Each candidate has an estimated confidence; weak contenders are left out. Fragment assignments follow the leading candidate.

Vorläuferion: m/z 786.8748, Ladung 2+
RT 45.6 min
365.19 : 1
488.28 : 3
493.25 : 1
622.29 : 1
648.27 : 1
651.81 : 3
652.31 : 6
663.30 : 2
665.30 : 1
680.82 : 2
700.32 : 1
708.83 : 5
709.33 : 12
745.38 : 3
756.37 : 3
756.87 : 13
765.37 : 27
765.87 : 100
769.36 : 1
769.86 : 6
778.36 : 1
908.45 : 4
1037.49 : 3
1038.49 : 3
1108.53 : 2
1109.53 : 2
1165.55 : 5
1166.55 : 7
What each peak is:
488.28 y4
651.81 y12(2+)
665.30 b7
708.83 y14(2+)
745.38 y7
778.36 precursor-NH3(2+)
908.45 y8
1037.49 y9
1038.49 y9 isotope
1108.53 y10
1109.53 y10 isotope
1165.55 y11
1166.55 y11 isotope
Proposed peptide: (+43.01)-IGGHGAEYGAEALER, possible
Measured neutral mass: 1571.735 Da

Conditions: The specimen is from Mus musculus. Recorded for this sample: genotype: humanized sickle cell disease (Townes); material: urinary exosomes. Proteins were proteolysed with trypsin. How were the spectra acquired? On LTQ Orbitrap, using CID.